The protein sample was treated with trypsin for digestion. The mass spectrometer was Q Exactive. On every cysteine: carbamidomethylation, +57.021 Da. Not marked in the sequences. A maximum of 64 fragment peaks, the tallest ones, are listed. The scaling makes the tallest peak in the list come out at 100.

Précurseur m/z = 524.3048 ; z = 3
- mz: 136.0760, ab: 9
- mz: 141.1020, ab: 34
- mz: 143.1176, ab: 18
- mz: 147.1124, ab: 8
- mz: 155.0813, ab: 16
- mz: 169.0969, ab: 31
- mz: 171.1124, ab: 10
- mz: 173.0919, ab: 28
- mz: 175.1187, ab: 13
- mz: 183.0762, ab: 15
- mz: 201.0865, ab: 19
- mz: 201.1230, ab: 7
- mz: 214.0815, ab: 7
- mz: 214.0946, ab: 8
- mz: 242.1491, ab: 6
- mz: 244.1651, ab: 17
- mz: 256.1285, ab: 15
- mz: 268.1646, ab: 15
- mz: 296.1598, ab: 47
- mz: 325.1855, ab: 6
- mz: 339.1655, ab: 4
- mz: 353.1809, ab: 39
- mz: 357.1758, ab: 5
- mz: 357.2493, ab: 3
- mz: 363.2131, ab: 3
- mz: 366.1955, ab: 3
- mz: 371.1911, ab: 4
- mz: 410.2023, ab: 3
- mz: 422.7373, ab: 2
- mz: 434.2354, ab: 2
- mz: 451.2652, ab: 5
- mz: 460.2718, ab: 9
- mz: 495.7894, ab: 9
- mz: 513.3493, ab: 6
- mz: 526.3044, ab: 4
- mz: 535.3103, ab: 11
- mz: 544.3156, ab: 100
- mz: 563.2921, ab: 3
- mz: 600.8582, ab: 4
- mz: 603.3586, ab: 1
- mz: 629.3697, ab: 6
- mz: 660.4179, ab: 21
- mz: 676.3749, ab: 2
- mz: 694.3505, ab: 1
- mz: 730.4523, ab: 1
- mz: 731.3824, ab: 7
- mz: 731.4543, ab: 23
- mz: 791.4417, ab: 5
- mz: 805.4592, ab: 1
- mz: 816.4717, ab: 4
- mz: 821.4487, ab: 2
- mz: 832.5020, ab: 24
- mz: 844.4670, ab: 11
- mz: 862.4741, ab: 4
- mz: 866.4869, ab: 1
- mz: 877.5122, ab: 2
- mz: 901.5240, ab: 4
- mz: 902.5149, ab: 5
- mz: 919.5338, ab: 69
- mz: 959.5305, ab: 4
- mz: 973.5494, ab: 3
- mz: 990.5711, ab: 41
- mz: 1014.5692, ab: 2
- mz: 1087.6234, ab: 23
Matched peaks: 141.1020 = int PA-28 | 143.1176 = int LG-28 | 147.1124 = y1 | 169.0969 = int PA | 171.1124 = int LG | 173.0919 = a2 | 183.0762 = b2-18 | 201.0865 = b2 | 242.1491 = int ALG | 244.1651 = y2 | 256.1285 = int PAS | 268.1646 = int GLP | 296.1598 = b3-18 | 353.1809 = b4-18 | 357.1758 = int PAST | 357.2493 = y3 | 371.1911 = b4 | 451.2652 = y8-18(2+) | 460.2718 = y8(2+) | 495.7894 = y9(2+) | 513.3493 = y4 | 535.3103 = y10-18(2+) | 544.3156 = y10(2+) | 600.8582 = y11(2+) | 629.3697 = y12(2+) | 660.4179 = y5 | 731.4543 = y6 | 832.5020 = y7 | 901.5240 = y8-18 | 902.5149 = y8-17 | 919.5338 = y8 | 973.5494 = y9-17 | 990.5711 = y9 | 1087.6234 = y10
Leading candidate: EALGLPASTAFRLPK - 0.99
Elemental formula: C72H119N19O20; Calculated mass: 1569.8879 Da; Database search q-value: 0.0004; Precursor neutral mass: 1569.893 Da